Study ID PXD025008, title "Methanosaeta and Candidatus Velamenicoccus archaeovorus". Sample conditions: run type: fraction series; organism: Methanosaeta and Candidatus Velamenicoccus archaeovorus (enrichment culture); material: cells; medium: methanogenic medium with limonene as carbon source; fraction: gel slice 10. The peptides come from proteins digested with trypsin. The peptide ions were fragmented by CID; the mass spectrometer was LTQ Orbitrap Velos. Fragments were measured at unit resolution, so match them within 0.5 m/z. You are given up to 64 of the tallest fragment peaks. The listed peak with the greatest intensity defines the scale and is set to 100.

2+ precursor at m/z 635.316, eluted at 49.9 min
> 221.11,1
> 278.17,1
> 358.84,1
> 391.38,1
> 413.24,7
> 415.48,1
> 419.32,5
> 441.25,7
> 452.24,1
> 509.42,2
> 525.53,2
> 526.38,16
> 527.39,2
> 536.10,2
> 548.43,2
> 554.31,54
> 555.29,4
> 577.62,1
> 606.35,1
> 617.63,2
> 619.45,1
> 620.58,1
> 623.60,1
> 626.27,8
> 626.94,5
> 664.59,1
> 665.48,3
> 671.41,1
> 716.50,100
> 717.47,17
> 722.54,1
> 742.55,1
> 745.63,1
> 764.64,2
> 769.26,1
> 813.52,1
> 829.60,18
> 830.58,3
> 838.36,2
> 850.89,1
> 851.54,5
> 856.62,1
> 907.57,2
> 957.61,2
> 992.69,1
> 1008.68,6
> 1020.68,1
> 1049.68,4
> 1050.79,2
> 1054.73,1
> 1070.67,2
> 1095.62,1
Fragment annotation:
419.32,y3 +PFR
716.50,y6 +PAE
829.60,y7 +I
1049.68,y9 +GY
441.25,b4
554.31,b5 +I
851.54,b8 +PAE
413.24,a4
526.38,a5
626.27,p-H2O++
555.29,b5 13C
717.47,y6 13C
830.58,y7 13C
1050.79,y9 13C
Best hit: GYGYIPAEPFR
Confidence: very strong
Share of listed intensity explained: 80%
Bond coverage: 4 of 10
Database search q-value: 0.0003